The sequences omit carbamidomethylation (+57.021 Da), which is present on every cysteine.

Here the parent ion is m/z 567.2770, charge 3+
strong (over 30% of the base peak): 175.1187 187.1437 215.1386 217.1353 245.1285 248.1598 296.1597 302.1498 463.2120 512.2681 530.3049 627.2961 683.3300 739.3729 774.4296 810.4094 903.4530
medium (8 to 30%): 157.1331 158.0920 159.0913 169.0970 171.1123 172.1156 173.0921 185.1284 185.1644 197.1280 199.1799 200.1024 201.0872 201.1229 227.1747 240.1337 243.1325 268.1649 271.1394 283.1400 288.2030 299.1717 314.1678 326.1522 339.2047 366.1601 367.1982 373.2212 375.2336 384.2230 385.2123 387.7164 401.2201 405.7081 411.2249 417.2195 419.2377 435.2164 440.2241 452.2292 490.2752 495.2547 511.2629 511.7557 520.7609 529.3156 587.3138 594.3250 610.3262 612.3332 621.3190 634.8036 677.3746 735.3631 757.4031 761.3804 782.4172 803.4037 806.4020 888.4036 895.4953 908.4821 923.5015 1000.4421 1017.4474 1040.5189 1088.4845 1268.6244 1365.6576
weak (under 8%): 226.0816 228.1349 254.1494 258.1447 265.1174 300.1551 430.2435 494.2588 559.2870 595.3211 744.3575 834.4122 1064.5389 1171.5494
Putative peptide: ELAAQVAENFDTYTK [secure]
Mods: none
Molecular formula: C75H114N18O27
Error: -0.5 ppm
Explained intensity: 18%
Backbone bonds with an ion: 9 of 14
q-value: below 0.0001
Protein: DEAD-box ATP-dependent RNA helicase RhpA (rhlE, Q5LTH1)
Protein positions: 84-98
Protein's organism: Ruegeria pomeroyi
Stretches of unproven order: E1-L2, A4-V6, N9-F10, T14-K15
Identified fragments: y2 248.1598, y3 411.2249, y4 512.2681, y5 627.2961, y7 888.4036, y8 1017.4474, y9 1088.4845, b2 243.1325, b3 314.1678, b6 612.3332, y4-H2O 494.2588, b3-H2O 296.1597, b4-H2O 367.1982, b5-H2O 495.2547, b6-H2O 594.3250, a2 215.1386
Another precursor seems to contribute: MIEKPFGVPPMHPANMAMLR (4+), giving y1 175.1187, b2 245.1285, y2 288.2030, y4 490.2752, y5 621.3190, y6 735.3631, b7 803.4037, y7 806.4020, y8 903.4530, y10 1171.5494, y12 1365.6576

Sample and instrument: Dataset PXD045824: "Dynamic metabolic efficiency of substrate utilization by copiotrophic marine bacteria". Species listed for the study: Alteromonas macleodii and Ruegeria pomeroyi DSS-3. Recorded for this sample: strain: DSS-3; material: cells; medium: acetate. Protein digestion was performed with trypsin. The mass spectrometer was Orbitrap Fusion.